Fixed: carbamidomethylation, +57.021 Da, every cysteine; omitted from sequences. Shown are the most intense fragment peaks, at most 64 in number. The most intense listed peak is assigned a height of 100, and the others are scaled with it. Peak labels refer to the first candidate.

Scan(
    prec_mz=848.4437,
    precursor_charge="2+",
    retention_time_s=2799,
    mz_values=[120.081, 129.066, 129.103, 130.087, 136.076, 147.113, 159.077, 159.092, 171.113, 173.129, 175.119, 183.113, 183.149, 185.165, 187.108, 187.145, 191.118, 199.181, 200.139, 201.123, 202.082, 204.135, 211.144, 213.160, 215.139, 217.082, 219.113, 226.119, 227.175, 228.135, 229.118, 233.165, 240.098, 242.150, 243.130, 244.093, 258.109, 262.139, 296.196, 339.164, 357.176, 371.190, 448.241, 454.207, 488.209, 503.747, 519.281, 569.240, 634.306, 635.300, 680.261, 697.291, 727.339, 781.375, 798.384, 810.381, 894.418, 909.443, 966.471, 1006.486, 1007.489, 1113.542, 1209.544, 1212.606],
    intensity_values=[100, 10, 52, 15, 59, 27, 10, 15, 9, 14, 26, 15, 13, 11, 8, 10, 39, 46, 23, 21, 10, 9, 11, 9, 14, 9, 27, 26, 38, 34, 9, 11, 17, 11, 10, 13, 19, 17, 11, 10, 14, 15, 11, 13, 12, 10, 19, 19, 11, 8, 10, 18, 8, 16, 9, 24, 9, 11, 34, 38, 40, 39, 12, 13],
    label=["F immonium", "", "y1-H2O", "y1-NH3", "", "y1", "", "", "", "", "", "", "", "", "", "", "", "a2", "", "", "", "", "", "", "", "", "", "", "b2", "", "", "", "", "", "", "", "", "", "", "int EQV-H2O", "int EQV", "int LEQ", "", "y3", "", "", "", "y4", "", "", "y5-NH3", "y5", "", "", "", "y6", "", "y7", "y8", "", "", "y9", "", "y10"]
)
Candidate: ILEQVFGVIQDCFK [confident, 99%]
Modifications: only the fixed ones; Elemental formula: C78H122N18O22S; Theoretical neutral mass: 1694.8702 Da; Cleavages seen: 10 of 13; Species: Echinococcus multilocularis; Observed mass: 1694.873 Da; Order not shown by the fragments: E3-Q4, C12-F13

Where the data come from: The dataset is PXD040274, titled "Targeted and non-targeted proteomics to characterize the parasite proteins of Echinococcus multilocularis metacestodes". The sample analysed here came from Echinococcus multilocularis. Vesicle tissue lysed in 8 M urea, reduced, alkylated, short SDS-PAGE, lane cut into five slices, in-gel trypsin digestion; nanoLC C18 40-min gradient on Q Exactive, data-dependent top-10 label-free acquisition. The sample: material: metacestode vesicle tissue; method: nanoLC C18, Q Exactive, data-dependent label-free. Protein digestion was performed with trypsin. Peptide fragmentation: HCD.